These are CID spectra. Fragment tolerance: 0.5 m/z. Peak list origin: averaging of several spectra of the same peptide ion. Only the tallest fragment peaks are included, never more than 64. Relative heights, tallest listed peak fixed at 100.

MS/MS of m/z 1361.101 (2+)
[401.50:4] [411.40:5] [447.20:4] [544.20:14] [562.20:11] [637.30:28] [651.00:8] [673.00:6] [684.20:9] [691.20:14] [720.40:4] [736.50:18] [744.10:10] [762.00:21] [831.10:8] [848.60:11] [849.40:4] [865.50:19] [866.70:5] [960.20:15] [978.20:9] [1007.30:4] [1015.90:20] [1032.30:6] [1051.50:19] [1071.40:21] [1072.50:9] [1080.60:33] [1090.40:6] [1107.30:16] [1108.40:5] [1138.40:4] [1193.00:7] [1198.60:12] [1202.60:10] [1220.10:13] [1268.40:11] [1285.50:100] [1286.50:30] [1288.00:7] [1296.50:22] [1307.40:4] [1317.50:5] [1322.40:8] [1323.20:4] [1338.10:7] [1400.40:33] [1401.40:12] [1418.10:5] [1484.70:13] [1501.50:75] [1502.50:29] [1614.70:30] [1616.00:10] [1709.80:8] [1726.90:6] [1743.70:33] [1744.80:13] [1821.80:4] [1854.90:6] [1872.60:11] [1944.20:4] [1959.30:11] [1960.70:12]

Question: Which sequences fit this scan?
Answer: (+42.01)-SGPYDEASEEITDSFWEVGNYKR [very high, 99%]

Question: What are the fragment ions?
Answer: [(637.30, "y(5)"), (736.50, "y(6)"), (865.50, "y(7)"), (1051.50, "y(8)"), (1198.60, "y(9)"), (1285.50, "y(10)"), (1400.40, "y(11)"), (1501.50, "y(12)"), (1614.70, "y(13)"), (1743.70, "y(14)"), (1872.60, "y(15)"), (1015.90, "y(17) 2+"), (1080.60, "y(18) 2+"), (1296.50, "y(22) 2+"), (447.20, "b(4)"), (562.20, "b(5)"), (691.20, "b(6)"), (762.00, "b(7)"), (978.20, "b(9)"), (1107.30, "b(10)"), (1484.70, "y(12)-NH3"), (1726.90, "y(14)-NH3"), (1854.90, "y(15)-H2O"), (544.20, "b(5)-H2O"), (673.00, "b(6)-H2O"), (744.10, "b(7)-H2O"), (831.10, "b(8)-H2O"), (960.20, "b(9)-H2O"), (1268.40, "y(10)-NH3 or y(21) 2+"), (1108.40, "b(10) isotope"), (1286.50, "y(10) isotope"), (1401.40, "y(11) isotope"), (1502.50, "y(12) isotope"), (1744.80, "y(14) isotope")]